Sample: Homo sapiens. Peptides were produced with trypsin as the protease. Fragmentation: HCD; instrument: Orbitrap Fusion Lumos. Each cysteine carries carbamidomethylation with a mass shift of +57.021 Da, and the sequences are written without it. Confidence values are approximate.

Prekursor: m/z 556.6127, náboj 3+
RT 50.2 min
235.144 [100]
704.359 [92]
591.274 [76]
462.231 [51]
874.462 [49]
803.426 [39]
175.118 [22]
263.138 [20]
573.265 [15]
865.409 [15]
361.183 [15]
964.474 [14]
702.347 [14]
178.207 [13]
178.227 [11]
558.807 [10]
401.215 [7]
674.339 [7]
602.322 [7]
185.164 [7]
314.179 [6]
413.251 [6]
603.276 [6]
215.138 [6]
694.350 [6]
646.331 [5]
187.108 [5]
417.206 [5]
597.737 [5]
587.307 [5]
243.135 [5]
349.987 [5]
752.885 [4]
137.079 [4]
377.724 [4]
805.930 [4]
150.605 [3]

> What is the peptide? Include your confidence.
YVDSSK(gg)AVIETADR (prob. 99%)

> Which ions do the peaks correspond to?
235.144	a2+
704.359	y6+
591.274	y5+
462.231	y4+
874.462	y8+
803.426	y7+
175.118	y1+
263.138	b2+
573.265	y5-H2O+
865.409	b7+
361.183	y3+
964.474	b8+
558.807	y9++
401.215	internal-SK(gg)A
602.322	y10++
413.251	internal-K(gg)AV
215.138	internal-IE-CO
694.350	y12-H2O++
417.206	internal-SSK(gg)
243.135	internal-IE
752.885	y13++